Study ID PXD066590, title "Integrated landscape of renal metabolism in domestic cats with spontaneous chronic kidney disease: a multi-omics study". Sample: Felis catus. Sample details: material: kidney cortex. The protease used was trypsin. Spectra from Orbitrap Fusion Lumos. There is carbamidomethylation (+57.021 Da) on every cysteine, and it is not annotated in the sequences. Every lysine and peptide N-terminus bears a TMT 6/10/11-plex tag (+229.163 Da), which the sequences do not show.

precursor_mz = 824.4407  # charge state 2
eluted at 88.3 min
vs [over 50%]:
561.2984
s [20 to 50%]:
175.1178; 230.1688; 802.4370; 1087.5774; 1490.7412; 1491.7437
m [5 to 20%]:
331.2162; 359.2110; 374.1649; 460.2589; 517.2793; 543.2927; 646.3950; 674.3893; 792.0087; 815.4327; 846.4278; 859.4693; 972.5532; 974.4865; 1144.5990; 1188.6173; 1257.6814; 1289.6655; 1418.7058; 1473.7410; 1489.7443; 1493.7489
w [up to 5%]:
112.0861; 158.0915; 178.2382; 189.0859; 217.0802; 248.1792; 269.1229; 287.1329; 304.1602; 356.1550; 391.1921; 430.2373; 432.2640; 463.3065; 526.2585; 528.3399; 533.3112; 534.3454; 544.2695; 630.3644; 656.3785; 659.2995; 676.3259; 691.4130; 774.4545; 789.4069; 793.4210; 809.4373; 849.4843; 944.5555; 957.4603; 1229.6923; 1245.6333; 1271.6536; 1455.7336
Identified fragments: 175.1178 (y1) | 304.1602 (y2) | 391.1921 (y3) | 676.3259 (y6) | 789.4069 (y7) | 846.4278 (y8) | 974.4865 (y9) | 1188.6173 (y11) | 1289.6655 (y12) | 359.2110 (b1) | 460.2589 (b2) | 674.3893 (b4) | 859.4693 (b6) | 972.5532 (b7) | 1087.5774 (b8) | 1144.5990 (b9) | 1257.6814 (b10) | 158.0915 (y1-NH3) | 287.1329 (y2-NH3) | 374.1649 (y3-NH3) | 544.2695 (y5-NH3) | 659.2995 (y6-NH3) | 957.4603 (y9-NH3) | 1271.6536 (y12-H2O) | 543.2927 (b3-H2O) | 656.3785 (b4-H2O) | 1455.7336 (b12-H2O) | 331.2162 (a1) | 432.2640 (a2) | 533.3112 (a3) | 646.3950 (a4) | 944.5555 (a7) | 1229.6923 (a10) | 815.4327 (precursor-H2O²⁺) | 189.0859 (int. SE-CO) | 217.0802 (int. SE) | 112.0861 (imm R-NH3) | 230.1688 (intact tag)
Likeliest peptide: ETTIQGLDGLSER - 99%
Mods: only the fixed ones
Precursor mass error: -0.6 ppm
Bonds covered: 11 of 12
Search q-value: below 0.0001
From protein: Fructose-bisphosphate aldolase (ALDOB, A0ABI7WN22)
Organism: Felis catus
Precursor neutral mass: 1646.867 Da
Order not shown by the fragments: T3-I4